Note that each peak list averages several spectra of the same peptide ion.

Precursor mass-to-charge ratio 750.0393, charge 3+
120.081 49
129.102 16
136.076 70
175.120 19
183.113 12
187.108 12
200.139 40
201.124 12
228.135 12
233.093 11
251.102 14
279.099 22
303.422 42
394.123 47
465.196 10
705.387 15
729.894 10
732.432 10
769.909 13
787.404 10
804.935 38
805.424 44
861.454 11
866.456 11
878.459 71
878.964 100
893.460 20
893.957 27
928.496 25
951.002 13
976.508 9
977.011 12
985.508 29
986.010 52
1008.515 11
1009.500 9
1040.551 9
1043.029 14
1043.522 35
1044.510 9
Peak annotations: 175.120 is y1, 804.935 is y13^2+, 878.459 is y14^2+, 985.508 is y16^2+, 1043.029 is y17^2+, 279.099 is b2, 394.123 is b3, 976.508 is y16-18^2+, 977.011 is y16-17^2+, 251.102 is a2, 120.081 is imm. F, 136.076 is imm. Y, 805.424 is y13^2+ 13C, 878.964 is y14^2+ 13C, 986.010 is y16^2+ 13C, 1043.522 is y17^2+ 13C
Best match: YDDVFAEVNRYFIEQIAR (confidence 0.90)
Bonds covered: 6 of 17; Protein match: Dihydropteroate synthase (folP, P0AC13); Residues: 154-171; Residues the ladder does not order: A6-A17

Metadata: The origin of the sample is Escherichia coli. Peptide fragmentation: HCD.